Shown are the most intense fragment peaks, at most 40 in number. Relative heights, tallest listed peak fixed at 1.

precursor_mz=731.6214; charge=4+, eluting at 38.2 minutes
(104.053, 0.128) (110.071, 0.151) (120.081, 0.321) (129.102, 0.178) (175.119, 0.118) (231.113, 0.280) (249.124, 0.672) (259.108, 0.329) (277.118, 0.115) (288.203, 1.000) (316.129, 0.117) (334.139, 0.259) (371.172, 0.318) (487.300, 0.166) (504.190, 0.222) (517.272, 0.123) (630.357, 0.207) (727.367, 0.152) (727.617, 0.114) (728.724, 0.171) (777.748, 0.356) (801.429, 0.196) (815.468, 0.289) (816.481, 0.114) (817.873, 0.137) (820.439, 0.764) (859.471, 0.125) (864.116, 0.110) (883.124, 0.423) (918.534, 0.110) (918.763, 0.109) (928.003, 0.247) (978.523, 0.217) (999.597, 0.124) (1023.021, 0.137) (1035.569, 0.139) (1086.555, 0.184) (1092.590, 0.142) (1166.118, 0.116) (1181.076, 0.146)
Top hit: EFGMGAFDLTHQGRYVDALGKLNDLR
Confidence: high
Close rivals: none
Molecular formula: C129H199N37O39S
Theoretical neutral mass: 2922.4447 Da
Precursor mass error: +4.0 ppm
Bond coverage: 15 of 25
Protein match: Uncharacterized protein (Amuc_2112, B2UPP3)
Taxon: Akkermansia muciniphila
Order not fixed by the main ion series: E1-F2, D8-L9, Q12-D17, A18-L19, G20-K21, N23-D24
Assigned peaks:
104.053 M immonium
110.071 H immonium
120.081 F immonium
175.119 y1
249.124 a2
259.108 b2-H2O
277.118 b2
288.203 y2
316.129 b3-H2O
334.139 b3
504.190 b5-H2O
517.272 y4
630.357 y5
727.367 p-NH3⁴⁺
727.617 p-NH3⁴⁺ M+1
728.724 y19³⁺
777.748 y20³⁺
801.429 y21³⁺
815.468 y7
820.439 y22³⁺
859.471 y15²⁺
864.116 y23³⁺
883.124 y24³⁺
928.003 y16²⁺
978.523 y17²⁺
999.597 y9
1092.590 y19²⁺
1166.118 y20²⁺

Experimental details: Taxonomy: Akkermansia muciniphila ATCC BAA-835. Conditions of this sample: strain: MucT (ATCC BAA-835); material: cells; medium: basal medium; treatment: vehicle control; time: 12 h. Proteins were proteolysed with trypsin. Instrument: Orbitrap Exploris 480 (fragmentation by HCD).